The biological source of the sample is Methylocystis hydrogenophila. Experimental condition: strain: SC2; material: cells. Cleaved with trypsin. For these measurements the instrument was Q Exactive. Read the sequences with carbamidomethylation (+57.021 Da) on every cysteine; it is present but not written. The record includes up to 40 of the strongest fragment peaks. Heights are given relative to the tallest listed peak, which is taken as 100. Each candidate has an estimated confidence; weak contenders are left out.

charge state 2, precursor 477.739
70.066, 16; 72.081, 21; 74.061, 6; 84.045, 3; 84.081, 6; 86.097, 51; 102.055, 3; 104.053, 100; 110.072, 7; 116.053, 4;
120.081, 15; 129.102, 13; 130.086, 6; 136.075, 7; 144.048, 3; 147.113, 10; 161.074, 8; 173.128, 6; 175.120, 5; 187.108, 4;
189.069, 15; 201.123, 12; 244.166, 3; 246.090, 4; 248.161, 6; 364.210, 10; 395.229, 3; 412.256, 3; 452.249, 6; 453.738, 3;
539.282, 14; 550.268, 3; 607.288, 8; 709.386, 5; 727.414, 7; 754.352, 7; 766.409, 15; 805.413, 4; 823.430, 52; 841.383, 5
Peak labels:
147.113 → y1 +K
248.161 → y2 +T
395.229 → y3 +F
452.249 → y4 +G
539.282 → y5 +S
709.386 → y7 +GL
766.409 → y8 +G
823.430 → y9 +G
189.069 → b2 +MG
246.090 → b3 +G
129.102 → y1-H2O
130.086 → y1-NH3
805.413 → y9-H2O
161.074 → a2
173.128 → internal LS-CO
201.123 → internal LS
74.061 → immonium T
84.081 → immonium K-NH3
86.097 → immonium L/I
104.053 → immonium M
120.081 → immonium F
Peptide call: MGGGLSGFTK
Estimated probability: 99%
Modified residues: none
Molecular formula: C41H67N11O13S
Calculated mass: 953.4641 Da
Measured neutral mass: 953.463 Da
Residues whose order the peaks leave open: G4-L5